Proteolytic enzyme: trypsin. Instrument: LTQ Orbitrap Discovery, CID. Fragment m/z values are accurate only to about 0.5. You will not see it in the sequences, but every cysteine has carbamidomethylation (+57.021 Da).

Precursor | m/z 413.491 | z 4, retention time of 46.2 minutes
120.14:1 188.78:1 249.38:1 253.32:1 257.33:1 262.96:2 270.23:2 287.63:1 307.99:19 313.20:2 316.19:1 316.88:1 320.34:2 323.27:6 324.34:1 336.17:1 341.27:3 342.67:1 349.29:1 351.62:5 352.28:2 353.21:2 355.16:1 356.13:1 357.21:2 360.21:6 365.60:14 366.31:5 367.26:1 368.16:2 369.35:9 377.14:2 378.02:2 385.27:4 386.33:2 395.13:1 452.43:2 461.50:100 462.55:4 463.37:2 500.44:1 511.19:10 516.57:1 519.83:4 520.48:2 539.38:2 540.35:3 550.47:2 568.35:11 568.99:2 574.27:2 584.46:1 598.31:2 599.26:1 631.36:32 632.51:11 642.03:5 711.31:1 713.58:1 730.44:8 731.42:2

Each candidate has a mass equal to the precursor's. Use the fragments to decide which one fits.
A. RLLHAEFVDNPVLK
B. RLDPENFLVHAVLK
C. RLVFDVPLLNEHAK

Answer: C
The matched b and y ions number 5 for A, 5 for B and 18 for C.

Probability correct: 99%
Fragment annotation:
307.99,y8(3+)
352.28,b3-NH3
365.60,b6(2+)
369.35,b3
461.50,y8(2+) or y12(3+)
511.19,y9(2+)
568.35,y10(2+)
598.31,y5
631.36,b5
632.51,b5 M+1
642.03,y11(2+)
730.44,b6
731.42,b6 M+1